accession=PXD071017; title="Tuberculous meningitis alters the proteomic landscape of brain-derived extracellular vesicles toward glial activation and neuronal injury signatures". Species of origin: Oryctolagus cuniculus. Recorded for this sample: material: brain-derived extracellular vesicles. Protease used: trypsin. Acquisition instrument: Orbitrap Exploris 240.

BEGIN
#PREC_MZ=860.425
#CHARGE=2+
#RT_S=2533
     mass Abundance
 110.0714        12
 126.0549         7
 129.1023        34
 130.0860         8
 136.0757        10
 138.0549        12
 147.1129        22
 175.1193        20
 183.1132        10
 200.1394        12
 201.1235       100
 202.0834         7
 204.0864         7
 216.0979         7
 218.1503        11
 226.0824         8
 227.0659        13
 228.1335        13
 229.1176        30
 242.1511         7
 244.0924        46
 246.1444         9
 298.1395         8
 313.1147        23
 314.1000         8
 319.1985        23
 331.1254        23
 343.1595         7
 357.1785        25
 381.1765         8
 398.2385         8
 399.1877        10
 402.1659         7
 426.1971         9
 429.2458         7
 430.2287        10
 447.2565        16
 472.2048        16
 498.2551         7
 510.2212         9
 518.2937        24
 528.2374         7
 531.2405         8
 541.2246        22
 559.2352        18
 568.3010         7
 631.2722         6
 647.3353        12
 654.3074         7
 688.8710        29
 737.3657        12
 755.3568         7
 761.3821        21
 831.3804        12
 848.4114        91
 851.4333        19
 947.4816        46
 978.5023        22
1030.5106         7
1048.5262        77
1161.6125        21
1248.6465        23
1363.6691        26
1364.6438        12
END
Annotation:
ion	m/z
y1 +K	147.1129
y2 +A	218.1503
y3 +T	319.1985
y4 +Q	447.2565
y5 +A	518.2937
y6 +E	647.3353
y7 +N	761.3821
y8 +S	848.4114
y9 +V	947.4816
y10 +T	1048.5262
y11 +L	1161.6125
y12 +S	1248.6465
y13 +D	1363.6691
b2 +DI	229.1176
b3 +Q	357.1785
b4 +D	472.2048
b5 +S	559.2352
y1-H2O	129.1023
y1-NH3	130.0860
y2-H2O	200.1394
y4-H2O	429.2458
y4-NH3	430.2287
y8-NH3	831.3804
y10-H2O	1030.5106
y14-H2O(2+)	737.3657
b5-H2O	541.2246
b6-H2O	654.3074
b7-H2O	755.3568
a2	201.1235
a5	531.2405
internal-SN	202.0834
internal-QD-CO	216.0979
internal-IQ	242.1511
internal-QD	244.0924
internal-QDS-H2O	313.1147
internal-QDS	331.1254
Top candidate: DIQDSLTVSNEAQTAK, probability 99%
Mods: none | Formula: C70H118N20O30 | Calculated mass: 1718.8323 Da | Backbone bonds with an ion: 14 of 15 | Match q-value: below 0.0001